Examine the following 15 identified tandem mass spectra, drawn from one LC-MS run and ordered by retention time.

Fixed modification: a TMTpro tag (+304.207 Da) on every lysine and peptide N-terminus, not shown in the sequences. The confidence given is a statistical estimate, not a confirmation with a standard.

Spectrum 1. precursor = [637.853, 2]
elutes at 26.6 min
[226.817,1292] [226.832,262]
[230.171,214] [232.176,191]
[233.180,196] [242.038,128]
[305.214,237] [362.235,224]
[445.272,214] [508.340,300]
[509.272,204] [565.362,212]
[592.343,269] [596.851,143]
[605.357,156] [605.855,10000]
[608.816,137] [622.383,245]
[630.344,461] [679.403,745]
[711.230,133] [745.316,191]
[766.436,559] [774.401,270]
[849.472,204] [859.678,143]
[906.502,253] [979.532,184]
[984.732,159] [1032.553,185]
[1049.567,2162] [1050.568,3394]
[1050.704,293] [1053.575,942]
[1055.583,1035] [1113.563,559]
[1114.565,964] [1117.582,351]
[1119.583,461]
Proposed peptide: GM(+15.99)SGGGGK
ID confidence: high
Bonds covered: 6 of 7
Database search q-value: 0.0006
From protein: Adventurous gliding motility protein V (aglV, Q6MRB0)
Measured neutral mass: 1273.691 Da
Residues whose order the peaks leave open: G7-K8
Labelled peaks: 305.214: cleaved tag, 362.235: b1, 445.272: b2-CH4SO, 508.340: y2, 509.272: b2, 565.362: y3, 605.357: y4-NH3, 605.855: prec-CH4SO++, 622.383: y4, 679.403: y5, 766.436: y6, 849.472: y7-CH4SO

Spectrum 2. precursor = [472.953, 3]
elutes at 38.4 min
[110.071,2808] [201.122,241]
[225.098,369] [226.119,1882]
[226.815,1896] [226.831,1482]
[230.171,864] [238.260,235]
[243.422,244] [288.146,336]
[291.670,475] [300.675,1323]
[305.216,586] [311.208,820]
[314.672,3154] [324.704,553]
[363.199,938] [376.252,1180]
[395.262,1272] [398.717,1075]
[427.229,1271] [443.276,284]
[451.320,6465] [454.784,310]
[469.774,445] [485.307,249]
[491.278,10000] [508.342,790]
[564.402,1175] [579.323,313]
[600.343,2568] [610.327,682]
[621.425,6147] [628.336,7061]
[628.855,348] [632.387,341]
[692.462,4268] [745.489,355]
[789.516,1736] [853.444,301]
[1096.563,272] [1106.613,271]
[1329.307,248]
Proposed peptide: ADHPAGIK
ID confidence: very high
Bonds covered: 7 of 7
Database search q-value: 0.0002
From protein: Ribosomal RNA small subunit methyltransferase E (Bd3271, Q6MI96)
Measured neutral mass: 1415.837 Da
Residues whose order the peaks leave open: none
Labelled peaks: 110.071: imm(H), 226.119: internal-PAG, 305.216: cleaved tag, 314.672: b3++, 363.199: b4++, 376.252: b1, 395.262: y5++, 398.717: b5++, 427.229: b6++, 451.320: y1, 491.278: b2, 564.402: y2, 600.343: a3, 610.327: b3-H2O, 621.425: y3, 628.336: b3, 692.462: y4, 789.516: y5, 853.444: b6

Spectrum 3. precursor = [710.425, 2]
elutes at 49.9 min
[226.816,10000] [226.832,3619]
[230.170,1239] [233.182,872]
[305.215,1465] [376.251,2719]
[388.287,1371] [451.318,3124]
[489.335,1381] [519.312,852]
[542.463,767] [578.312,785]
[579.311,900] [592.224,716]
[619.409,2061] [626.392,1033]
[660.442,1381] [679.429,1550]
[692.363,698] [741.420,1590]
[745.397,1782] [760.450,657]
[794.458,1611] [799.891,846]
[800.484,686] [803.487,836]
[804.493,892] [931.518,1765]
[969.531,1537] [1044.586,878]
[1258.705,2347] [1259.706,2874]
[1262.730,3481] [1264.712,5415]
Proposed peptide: ALHDLDK
ID confidence: very high
Bonds covered: 5 of 6
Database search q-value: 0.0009
From protein: Methyl-accepting chemotaxis protein (trg, Q6MJZ4)
Measured neutral mass: 1418.835 Da
Residues whose order the peaks leave open: L5-D6
Labelled peaks: 305.215: cleaved tag, 376.251: b1, 451.318: y1, 489.335: b2, 626.392: b3, 679.429: y3, 741.420: b4, 794.458: y4, 931.518: y5, 969.531: b6

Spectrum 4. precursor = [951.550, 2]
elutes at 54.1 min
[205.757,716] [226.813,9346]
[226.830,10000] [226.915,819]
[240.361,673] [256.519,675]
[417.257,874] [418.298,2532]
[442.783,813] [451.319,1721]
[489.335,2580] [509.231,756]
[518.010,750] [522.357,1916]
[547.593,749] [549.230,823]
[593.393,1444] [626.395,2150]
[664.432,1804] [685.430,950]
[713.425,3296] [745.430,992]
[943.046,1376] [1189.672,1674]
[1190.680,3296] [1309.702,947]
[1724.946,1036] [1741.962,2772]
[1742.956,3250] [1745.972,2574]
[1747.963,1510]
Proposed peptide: LAHSPEEAVAAAK
ID confidence: very high
Bonds covered: 8 of 12
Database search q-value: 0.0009
From protein: Succinate--CoA ligase [ADP-forming] subunit beta (sucC, Q6MGW1)
Measured neutral mass: 1901.085 Da
Residues whose order the peaks leave open: P5-V9
Labelled peaks: 418.298: b1, 451.319: y1, 489.335: b2, 522.357: y2, 593.393: y3, 626.395: b3, 664.432: y4, 685.430: a4, 713.425: b4, 1189.672: y9, 1309.702: b10

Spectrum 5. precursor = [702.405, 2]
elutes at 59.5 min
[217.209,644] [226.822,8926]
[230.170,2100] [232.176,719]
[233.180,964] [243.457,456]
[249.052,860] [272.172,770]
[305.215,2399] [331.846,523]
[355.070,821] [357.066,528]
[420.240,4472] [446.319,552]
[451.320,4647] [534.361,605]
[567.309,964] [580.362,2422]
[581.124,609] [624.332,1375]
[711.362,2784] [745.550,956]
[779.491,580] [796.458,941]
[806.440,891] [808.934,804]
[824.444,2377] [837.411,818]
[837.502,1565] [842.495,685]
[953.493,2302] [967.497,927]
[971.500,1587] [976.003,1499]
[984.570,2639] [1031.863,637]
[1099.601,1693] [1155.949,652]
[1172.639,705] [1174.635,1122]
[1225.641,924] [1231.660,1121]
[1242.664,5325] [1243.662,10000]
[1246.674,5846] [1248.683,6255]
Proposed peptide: DFGSIEK
ID confidence: very high
Bonds covered: 6 of 6
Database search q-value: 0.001
From protein: Superoxide dismutase (B9G79_07175, A0A1Z3N7C8)
Measured neutral mass: 1402.795 Da
Residues whose order the peaks leave open: none
Labelled peaks: 305.215: cleaved tag, 420.240: b1, 451.320: y1, 567.309: b2, 580.362: y2, 624.332: b3, 711.362: b4, 806.440: b5-H2O, 824.444: b5, 837.502: y5, 953.493: b6, 984.570: y6

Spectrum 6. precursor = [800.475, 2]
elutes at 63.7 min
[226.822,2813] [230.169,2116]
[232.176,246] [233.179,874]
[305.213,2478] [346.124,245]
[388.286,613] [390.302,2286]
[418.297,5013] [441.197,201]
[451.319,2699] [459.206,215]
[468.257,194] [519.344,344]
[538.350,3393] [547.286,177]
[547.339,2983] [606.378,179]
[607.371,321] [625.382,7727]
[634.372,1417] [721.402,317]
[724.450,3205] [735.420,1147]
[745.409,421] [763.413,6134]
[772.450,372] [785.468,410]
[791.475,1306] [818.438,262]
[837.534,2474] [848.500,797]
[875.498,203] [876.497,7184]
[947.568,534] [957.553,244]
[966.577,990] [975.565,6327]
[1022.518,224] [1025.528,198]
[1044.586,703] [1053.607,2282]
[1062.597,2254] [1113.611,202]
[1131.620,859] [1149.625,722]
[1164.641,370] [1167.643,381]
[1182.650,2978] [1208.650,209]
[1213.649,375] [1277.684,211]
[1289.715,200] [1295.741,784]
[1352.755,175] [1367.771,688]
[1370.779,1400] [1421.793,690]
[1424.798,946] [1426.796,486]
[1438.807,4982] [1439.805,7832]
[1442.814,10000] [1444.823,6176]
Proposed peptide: IESELVSSK
ID confidence: very high
Bonds covered: 8 of 8
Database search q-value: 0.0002
From protein: Large ribosomal subunit protein bL19 (rplS, Q6ML99)
Measured neutral mass: 1598.935 Da
Residues whose order the peaks leave open: none
Labelled peaks: 305.213: cleaved tag, 346.124: internal-ESE, 390.302: a1, 418.297: b1, 451.319: y1, 459.206: internal-ESEL, 519.344: a2, 538.350: y2, 547.339: b2, 606.378: a3, 607.371: y3-H2O, 625.382: y3, 634.372: b3, 724.450: y4, 735.420: a4, 745.409: b4-H2O, 763.413: b4, 791.475: prec-H2O++, 837.534: y5, 848.500: a5, 876.497: b5, 947.568: a6, 957.553: b6-H2O, 966.577: y6, 975.565: b6, 1044.586: b7-H2O, 1053.607: y7, 1062.597: b7, 1131.620: b8-H2O, 1149.625: b8, 1164.641: y8-H2O, 1182.650: y8

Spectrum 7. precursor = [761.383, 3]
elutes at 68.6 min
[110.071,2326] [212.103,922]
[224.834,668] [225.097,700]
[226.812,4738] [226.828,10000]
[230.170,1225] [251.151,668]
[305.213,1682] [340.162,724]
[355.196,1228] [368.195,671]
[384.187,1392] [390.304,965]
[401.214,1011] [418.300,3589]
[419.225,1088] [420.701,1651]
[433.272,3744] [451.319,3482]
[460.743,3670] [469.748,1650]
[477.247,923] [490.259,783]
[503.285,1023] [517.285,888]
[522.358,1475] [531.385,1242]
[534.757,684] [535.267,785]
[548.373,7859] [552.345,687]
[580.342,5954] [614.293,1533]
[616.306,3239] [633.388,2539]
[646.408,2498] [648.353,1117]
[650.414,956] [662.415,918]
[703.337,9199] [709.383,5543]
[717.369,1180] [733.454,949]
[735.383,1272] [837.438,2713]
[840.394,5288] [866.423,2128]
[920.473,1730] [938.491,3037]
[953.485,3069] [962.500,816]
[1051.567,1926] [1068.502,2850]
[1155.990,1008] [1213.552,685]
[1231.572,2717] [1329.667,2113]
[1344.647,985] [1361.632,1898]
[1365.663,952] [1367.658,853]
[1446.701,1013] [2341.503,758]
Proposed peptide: GAFEQTLYDLHSGASPER
ID confidence: very high
Bonds covered: 12 of 17
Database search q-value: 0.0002
From protein: Protein nucleotidyltransferase YdiU (ydiU, Q6MM45)
Measured neutral mass: 2281.127 Da
Residues whose order the peaks leave open: G1-A2, G13-S15, P16-R18
Labelled peaks: 110.071: imm(H), 225.097: internal-HS, 251.151: internal-LH, 305.213: cleaved tag, 384.187: y3-NH3, 401.214: y3, 420.701: y8++, 433.272: b2, 477.247: y9++, 534.757: y10++, 552.345: a3, 580.342: b3, 616.306: y6, 703.337: y7, 709.383: b4, 837.438: b5, 840.394: y8, 920.473: b6-H2O, 938.491: b6, 953.485: y9, 1051.567: b7, 1068.502: y10, 1213.552: y11-H2O, 1231.572: y11, 1329.667: b9, 1344.647: y12

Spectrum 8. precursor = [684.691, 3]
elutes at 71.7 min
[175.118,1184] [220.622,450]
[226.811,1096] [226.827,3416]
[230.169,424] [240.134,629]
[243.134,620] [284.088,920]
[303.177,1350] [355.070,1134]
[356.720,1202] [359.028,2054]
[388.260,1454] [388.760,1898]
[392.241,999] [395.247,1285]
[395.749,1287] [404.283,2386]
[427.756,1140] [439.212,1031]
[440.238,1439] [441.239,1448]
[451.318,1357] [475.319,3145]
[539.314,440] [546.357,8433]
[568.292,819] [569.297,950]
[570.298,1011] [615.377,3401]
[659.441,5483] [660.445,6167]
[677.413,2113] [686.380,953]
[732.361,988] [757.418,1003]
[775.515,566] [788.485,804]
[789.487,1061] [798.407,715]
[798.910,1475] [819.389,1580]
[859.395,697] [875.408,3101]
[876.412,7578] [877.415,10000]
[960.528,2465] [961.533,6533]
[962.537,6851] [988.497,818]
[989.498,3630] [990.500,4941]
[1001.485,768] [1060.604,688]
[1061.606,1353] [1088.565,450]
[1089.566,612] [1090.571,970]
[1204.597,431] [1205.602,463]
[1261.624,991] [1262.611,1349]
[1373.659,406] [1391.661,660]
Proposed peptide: SFFAEDM(+15.99)NLPEK
ID confidence: high
Bonds covered: 8 of 11
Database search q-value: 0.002
From protein: Putative phosphoglycerol transferase (Bd1676, Q6MMF7)
Measured neutral mass: 2051.051 Da
Residues whose order the peaks leave open: E5-D6, M7-N8, P10-E11
Labelled peaks: 392.241: b1, 395.749: y4++, 451.318: y1, 539.314: b2, 677.413: y3, 686.380: b3, 757.418: b4, 1001.485: b6

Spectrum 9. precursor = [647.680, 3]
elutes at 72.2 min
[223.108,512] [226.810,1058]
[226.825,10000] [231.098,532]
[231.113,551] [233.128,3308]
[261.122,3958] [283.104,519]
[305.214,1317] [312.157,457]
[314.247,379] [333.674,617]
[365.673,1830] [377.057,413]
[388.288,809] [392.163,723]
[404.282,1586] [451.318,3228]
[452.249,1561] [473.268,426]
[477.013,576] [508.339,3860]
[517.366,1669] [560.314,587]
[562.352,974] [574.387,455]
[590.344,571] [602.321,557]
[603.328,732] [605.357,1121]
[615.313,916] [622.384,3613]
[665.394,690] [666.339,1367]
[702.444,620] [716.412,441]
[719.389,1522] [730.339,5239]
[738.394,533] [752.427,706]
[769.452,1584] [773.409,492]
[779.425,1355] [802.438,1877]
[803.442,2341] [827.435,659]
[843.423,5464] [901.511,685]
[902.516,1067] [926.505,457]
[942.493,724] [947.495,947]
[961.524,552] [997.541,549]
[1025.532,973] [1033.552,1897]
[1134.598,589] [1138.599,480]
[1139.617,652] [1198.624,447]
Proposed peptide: M(+15.99)YDIVTEFNGK
ID confidence: very high
Bonds covered: 9 of 10
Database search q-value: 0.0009
From protein: Probable periplasmic serine endoprotease DegP-like (algY, Q6MJH7)
Measured neutral mass: 1940.018 Da
Residues whose order the peaks leave open: T6-E7
Labelled peaks: 305.214: cleaved tag, 451.318: y1, 452.249: b1, 508.339: y2, 605.357: y3-NH3, 615.313: b2, 622.384: y3, 666.339: b3-CH4SO, 730.339: b3, 752.427: y4-NH3, 769.452: y4, 779.425: b4-CH4SO, 843.423: b4, 942.493: b5, 1025.532: b6-H2O

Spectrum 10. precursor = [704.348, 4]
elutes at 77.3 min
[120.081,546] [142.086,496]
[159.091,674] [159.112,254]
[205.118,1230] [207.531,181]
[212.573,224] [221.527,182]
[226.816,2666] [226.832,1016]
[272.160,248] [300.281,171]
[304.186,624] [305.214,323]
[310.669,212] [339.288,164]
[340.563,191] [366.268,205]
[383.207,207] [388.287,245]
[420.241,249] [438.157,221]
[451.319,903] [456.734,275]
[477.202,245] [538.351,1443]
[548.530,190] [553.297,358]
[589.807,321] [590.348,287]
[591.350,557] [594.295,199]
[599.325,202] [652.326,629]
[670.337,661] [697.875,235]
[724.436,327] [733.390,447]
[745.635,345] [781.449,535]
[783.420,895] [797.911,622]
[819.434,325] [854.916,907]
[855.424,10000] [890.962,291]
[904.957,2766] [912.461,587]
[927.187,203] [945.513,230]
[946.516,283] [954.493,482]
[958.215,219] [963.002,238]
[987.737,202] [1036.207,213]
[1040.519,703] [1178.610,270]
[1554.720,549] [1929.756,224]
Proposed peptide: DYSLEQFYGTQPDNAGWSK
ID confidence: high
Bonds covered: 10 of 18
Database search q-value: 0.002
From protein: YARHG domain-containing protein (Bd2480, Q6MKC2)
Measured neutral mass: 2813.363 Da
Residues whose order the peaks leave open: Y2-S3, F7-Q11, P12-A15
Labelled peaks: 120.081: imm(F), 159.091: imm(W), 305.214: cleaved tag, 420.241: b1, 451.319: y1, 538.351: y2, 589.807: y8++, 652.326: b3-H2O, 670.337: b3, 724.436: y3, 781.449: y4, 783.420: b4, 912.461: b5, 1040.519: b6, 1178.610: y8

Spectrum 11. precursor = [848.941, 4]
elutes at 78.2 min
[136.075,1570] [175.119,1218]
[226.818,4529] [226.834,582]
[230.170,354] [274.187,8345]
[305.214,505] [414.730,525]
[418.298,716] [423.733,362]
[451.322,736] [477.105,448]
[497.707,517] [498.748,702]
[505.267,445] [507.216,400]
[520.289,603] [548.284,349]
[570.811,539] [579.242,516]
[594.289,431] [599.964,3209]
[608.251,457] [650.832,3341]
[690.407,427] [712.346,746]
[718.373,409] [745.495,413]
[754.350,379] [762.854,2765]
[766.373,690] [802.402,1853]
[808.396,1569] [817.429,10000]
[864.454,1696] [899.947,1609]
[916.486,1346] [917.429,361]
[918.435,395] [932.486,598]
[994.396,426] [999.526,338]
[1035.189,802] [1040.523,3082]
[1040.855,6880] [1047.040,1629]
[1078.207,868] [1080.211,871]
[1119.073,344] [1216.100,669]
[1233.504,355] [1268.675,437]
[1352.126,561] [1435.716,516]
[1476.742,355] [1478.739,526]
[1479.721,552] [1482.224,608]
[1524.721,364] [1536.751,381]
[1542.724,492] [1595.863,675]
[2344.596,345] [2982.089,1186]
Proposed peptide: ISNASSYIQLVDPERDNRIDGLENDVR
ID confidence: high
Bonds covered: 9 of 26
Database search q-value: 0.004
From protein: Uncharacterized protein (Bd0485, Q6MQI1)
Measured neutral mass: 3391.735 Da
Residues whose order the peaks leave open: S2-A4, S5-Q9, L10-D12, P13-D16, N17-I19, G21-D25
Labelled peaks: 136.075: imm(Y), 175.119: y1, 274.187: y2, 305.214: cleaved tag, 418.298: b1, 599.964: y15+++, 650.832: y11++, 690.407: b4, 802.402: y7, 864.454: b20+++, 917.429: y8, 918.435: y8 13C, 1040.523: b25+++, 1040.855: b25+++ 13C, 1047.040: b16++, 1268.675: b9, 1435.716: y25-H2O++, 1479.721: y26-NH3++, 1595.863: b12

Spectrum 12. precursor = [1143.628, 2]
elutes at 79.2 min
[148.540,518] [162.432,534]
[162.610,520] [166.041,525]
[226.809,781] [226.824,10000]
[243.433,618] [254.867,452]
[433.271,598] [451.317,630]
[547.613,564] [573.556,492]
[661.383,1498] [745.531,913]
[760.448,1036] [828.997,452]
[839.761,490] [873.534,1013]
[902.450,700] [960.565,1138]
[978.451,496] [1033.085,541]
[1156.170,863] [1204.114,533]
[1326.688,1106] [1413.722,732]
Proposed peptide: QIDVLSPENFTDATK
ID confidence: high
Bonds covered: 6 of 14
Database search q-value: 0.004
From protein: Probable outer membrane protein (ompA, Q6MK00)
Measured neutral mass: 2285.241 Da
Residues whose order the peaks leave open: I2-D3, P7-T14
Labelled peaks: 433.271: b1, 451.317: y1, 661.383: b3, 760.448: b4, 873.534: b5, 960.565: b6, 1326.688: y9, 1413.722: y10

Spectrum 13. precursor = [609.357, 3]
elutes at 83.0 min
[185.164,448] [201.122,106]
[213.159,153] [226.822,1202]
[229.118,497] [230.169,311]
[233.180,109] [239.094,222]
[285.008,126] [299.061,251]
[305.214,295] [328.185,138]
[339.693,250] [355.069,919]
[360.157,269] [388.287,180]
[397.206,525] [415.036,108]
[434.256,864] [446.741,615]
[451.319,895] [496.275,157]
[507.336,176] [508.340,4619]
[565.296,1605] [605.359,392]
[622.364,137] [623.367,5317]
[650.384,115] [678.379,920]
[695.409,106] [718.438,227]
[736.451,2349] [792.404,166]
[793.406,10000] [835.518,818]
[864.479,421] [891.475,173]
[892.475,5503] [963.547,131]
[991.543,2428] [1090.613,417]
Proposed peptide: EMLDVVVIDGK
ID confidence: very high
Bonds covered: 10 of 10
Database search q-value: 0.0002
From protein: succinate dehydrogenase (sdhA, Q6MRQ0)
Measured neutral mass: 1825.049 Da
Residues whose order the peaks leave open: none
Labelled peaks: 185.164: internal-VI-CO, 201.122: internal-LD-CO, 213.159: internal-VI, 229.118: internal-LD, 305.214: cleaved tag, 328.185: internal-LDV, 360.157: internal-MLD, 434.256: b1, 451.319: y1, 508.340: y2, 565.296: b2, 605.359: y3-H2O, 623.367: y3, 650.384: a3, 678.379: b3, 718.438: y4-H2O, 736.451: y4, 793.406: b4, 835.518: y5, 864.479: a5, 892.475: b5, 963.547: a6, 991.543: b6, 1090.613: b7

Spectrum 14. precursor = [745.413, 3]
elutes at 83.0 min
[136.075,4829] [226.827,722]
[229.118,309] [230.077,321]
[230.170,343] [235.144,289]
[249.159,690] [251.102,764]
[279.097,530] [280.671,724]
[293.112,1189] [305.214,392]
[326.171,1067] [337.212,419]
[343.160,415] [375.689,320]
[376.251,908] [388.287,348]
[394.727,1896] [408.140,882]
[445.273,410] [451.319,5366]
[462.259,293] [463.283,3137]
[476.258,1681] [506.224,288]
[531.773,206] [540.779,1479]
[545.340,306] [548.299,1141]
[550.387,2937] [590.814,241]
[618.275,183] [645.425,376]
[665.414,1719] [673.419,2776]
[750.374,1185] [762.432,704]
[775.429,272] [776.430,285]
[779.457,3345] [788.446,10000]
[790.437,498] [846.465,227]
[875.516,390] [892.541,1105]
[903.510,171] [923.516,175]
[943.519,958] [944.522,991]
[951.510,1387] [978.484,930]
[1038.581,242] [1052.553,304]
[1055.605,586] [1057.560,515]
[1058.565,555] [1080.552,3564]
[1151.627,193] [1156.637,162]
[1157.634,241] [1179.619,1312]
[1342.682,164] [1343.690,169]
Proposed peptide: ASPIDYEVYLNDVK
ID confidence: very high
Bonds covered: 12 of 13
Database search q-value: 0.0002
From protein: Osmotically inducible protein C (yhfA, Q6ML55)
Measured neutral mass: 2233.217 Da
Residues whose order the peaks leave open: P3-I4
Labelled peaks: 136.075: imm(Y), 229.118: internal-ID, 230.077: internal-ND, 251.102: internal-DY-CO, 279.097: internal-DY, 293.112: internal-YE, 305.214: cleaved tag, 326.171: internal-PID, 343.160: internal-LND, 376.251: b1, 408.140: internal-DYE, 445.273: b2-H2O, 451.319: y1, 463.283: b2, 506.224: internal-YLND, 550.387: y2, 618.275: internal-PIDYE, 645.425: a4, 665.414: y3, 673.419: b4, 762.432: y4-NH3, 779.457: y4, 788.446: b5, 875.516: y5-NH3, 892.541: y5, 923.516: a6, 951.510: b6, 1038.581: y6-NH3, 1052.553: a7, 1055.605: y6, 1080.552: b7, 1151.627: a8, 1179.619: b8, 1342.682: b9, 1343.690: b9 13C

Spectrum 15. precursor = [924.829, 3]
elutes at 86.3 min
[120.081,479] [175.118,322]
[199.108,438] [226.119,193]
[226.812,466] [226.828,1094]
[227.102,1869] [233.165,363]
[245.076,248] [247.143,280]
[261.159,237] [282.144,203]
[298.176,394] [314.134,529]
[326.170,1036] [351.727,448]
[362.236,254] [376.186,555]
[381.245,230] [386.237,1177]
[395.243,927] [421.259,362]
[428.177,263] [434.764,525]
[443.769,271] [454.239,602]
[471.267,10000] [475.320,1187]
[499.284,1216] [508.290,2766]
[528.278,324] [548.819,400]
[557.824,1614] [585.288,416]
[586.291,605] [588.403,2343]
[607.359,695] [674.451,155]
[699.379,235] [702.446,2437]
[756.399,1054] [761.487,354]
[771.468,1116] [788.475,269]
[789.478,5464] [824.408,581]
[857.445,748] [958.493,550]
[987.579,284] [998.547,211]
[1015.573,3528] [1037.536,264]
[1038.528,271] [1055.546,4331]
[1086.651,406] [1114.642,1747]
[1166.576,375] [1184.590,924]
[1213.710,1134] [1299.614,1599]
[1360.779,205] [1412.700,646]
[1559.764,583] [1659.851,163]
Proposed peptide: GLINSPEVVFLDEPTTGLDPQAR
ID confidence: very high
Bonds covered: 19 of 22
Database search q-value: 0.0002
From protein: Nod factor export ATP-binding protein I (nodI, Q6MRE9)
Measured neutral mass: 2771.465 Da
Residues whose order the peaks leave open: P6-E7, P20-A22
Labelled peaks: 120.081: imm(F), 175.118: y1, 199.108: internal-PT, 226.119: internal-PQ, 227.102: internal-PE, 233.165: internal-FL-CO, 245.076: internal-DE, 247.143: internal-VF, 261.159: internal-FL, 314.134: internal-SPE, 326.170: internal-PEV, 362.236: b1, 376.186: internal-FLD, 428.177: internal-NSPE, 454.239: y4-NH3, 471.267: y4, 475.320: b2, 528.278: y10++, 585.288: internal-PTTGLD, 586.291: y5, 588.403: b3, 674.451: a4, 699.379: y6, 702.446: b4, 756.399: y7, 761.487: a5, 771.468: b5-H2O, 789.478: b5, 857.445: y8, 958.493: y9, 987.579: a7, 998.547: b7-NH3, 1015.573: b7, 1037.536: y10-H2O, 1038.528: y10-NH3, 1055.546: y10, 1086.651: a8, 1114.642: b8, 1166.576: y11-H2O, 1184.590: y11, 1213.710: b9, 1299.614: y12, 1360.779: b10, 1412.700: y13, 1559.764: y14

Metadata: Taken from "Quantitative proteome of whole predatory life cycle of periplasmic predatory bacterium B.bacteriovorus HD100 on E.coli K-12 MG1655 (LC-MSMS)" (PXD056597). Sample from Bdellovibrio bacteriovorus HD100. Conditions of this sample: strain: HD100 and K-12 MG1655; material: cell pellet; genotype: wild type; medium: Ca/HEPES buffer. Proteins were proteolysed with trypsin. These spectra were measured on Orbitrap Fusion Lumos.